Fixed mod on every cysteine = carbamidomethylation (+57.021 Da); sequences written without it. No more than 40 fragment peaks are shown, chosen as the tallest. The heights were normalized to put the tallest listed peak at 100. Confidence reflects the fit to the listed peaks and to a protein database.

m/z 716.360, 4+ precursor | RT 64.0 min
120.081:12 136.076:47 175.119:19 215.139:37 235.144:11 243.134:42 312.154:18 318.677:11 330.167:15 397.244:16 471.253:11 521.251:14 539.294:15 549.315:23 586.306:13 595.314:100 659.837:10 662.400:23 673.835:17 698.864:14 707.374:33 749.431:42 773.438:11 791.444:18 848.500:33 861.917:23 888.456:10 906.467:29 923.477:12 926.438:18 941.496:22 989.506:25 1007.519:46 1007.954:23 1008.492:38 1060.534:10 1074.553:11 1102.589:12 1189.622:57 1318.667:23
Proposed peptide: RPEGVPLVYESFNWQHGVFVGASMR (very likely)
Modifications: none
Elemental formula: C131H192N36O35S
Calculated monoisotopic mass: 2861.4072 Da
Share of listed intensity explained: 27%
Backbone bonds with an ion: 10 of 24
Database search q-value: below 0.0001
Stretches of unproven order: R1-V5, S11-Q15, G17-V20, G21-M24
Peak labels:
120.081 12 imm F
136.076 47 imm Y
175.119 19 y1
215.139 37 ?
235.144 11 ?
243.134 42 ?
312.154 18 ?
318.677 11 b6 2+
330.167 15 ?
397.244 16 ?
471.253 11 ?
521.251 14 y5
539.294 15 b5
549.315 23 ?
586.306 13 ?
595.314 100 ?
659.837 10 ?
662.400 23 ?
673.835 17 ?
698.864 14 ?
707.374 33 ?
749.431 42 b7
773.438 11 ?
791.444 18 ?
848.500 33 b8
861.917 23 y15 2+
888.456 10 ?
906.467 29 ?
923.477 12 y9
926.438 18 y16 2+
941.496 22 ?
989.506 25 ?
1007.519 46 ?
1007.954 23 ?
1008.492 38 ?
1060.534 10 y10
1074.553 11 ?
1102.589 12 ?
1189.622 57 ?
1318.667 23 ?

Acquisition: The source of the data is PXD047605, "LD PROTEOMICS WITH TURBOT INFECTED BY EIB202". Species of origin: Scophthalmus maximus. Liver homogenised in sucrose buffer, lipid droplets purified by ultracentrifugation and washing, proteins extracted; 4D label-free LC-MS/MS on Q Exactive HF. Proteolysis: trypsin. Mass spectrometer Q Exactive HF, fragmentation HCD.